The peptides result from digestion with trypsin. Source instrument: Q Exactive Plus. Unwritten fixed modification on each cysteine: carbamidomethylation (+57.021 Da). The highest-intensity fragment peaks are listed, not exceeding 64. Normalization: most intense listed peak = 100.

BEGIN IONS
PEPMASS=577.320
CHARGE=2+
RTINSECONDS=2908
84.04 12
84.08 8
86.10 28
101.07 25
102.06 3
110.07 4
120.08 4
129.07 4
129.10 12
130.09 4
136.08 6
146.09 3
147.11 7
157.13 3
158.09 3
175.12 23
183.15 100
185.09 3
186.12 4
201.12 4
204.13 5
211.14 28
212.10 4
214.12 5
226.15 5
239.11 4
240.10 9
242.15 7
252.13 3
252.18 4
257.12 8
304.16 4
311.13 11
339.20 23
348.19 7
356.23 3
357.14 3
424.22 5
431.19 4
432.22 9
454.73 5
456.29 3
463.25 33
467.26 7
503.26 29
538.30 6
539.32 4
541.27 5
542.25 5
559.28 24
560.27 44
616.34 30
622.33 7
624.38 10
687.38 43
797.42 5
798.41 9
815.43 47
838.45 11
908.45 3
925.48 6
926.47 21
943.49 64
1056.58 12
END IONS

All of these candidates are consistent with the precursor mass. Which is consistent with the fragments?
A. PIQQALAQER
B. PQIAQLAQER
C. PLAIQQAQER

PIQQALAQER (A).

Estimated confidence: almost certain
Assignments:
- y1, 175.12
- y2, 304.16
- y3, 432.22
- y4, 503.26
- y5, 616.34
- y6, 687.38
- y7, 815.43
- y8, 943.49
- y9, 1056.58
- b2, 211.14
- b3, 339.20
- b4, 467.26
- b5, 538.30
- y1-NH3, 158.09
- y7-H2O, 797.42
- y7-NH3, 798.41
- y8-H2O, 925.48
- y8-NH3, 926.47
- y8-H2O(2+), 463.25
- a2, 183.15
- internal IQ, 242.15
- internal QQ, 257.12
- imm. E-H2O, 84.04
- imm. L/I, 86.10
- imm. Q, 101.07
- imm. E, 102.06